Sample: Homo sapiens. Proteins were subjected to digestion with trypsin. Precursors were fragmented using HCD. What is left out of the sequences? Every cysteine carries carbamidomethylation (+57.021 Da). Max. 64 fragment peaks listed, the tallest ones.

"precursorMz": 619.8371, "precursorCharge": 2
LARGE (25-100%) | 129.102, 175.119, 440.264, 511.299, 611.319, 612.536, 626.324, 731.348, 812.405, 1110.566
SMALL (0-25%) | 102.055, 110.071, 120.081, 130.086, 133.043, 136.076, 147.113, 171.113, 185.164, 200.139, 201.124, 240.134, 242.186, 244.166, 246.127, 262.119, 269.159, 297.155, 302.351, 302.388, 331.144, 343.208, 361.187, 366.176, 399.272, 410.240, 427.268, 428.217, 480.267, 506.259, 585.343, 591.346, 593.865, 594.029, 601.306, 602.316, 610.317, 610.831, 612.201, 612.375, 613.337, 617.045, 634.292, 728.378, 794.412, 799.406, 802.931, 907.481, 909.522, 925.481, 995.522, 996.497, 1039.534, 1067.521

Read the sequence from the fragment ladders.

Given a precursor m/z of 619.8371 and a charge of 2+, the neutral mass equals 1237.660 Da.

The y-ion series, read from the C-terminus, with a start of 19.018 (water plus a proton):
y1 175.119: +156.101 = R
y3 343.208: +168.089 = a gap (could be A + P, in either order)
y4 440.264: +97.056 = P
y5 511.299: +71.035 = A
y6 626.324: +115.025 = D
y7 812.405: +186.081 = W
y8 925.481: +113.076 = L/I
y9 1039.534: +114.053 = N
y10 1110.566: +71.032 = A
Remaining mass between the last y ion and MH+: 128.10 = K

Starting from a proton (1.007), the b series reads from the N-terminus:
b2 200.139: +199.132 = a gap (could be A + K, in either order)
b4 427.268: +227.129 = a gap (could be A + R, or L/I + N, or Q + V, in either order)
b5 613.337: +186.069 = W
b6 728.378: +115.041 = D
b7 799.406: +71.028 = A

Combined: KANLWDAP[168.089]R. These steps give only the mass of each gap. Mass does not tell L from I, so L stands for either.

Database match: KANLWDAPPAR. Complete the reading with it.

PA weighs 168.090, for the gap of 168.089.
Whole peptide: calculated 1237.657 Da, measured 1237.660.

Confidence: almost certain, 99%
Explained peaks: 511.299 [y5] | 812.405 [y7] | 175.119 [y1] | 626.324 [y6] | 440.264 [y4] | 611.319 [precursor-NH3++] | 1110.566 [y10] | 1039.534 [y9] | 728.378 [b6] | 343.208 [y3] | 610.831 [precursor-H2O++] | 427.268 [b4] | 925.481 [y8] | 200.139 [b2] | 410.240 [b4-NH3] | 799.406 [b7] | 297.155 [b3-NH3] | 907.481 [y8-H2O] | 399.272 [a4] | 613.337 [b5]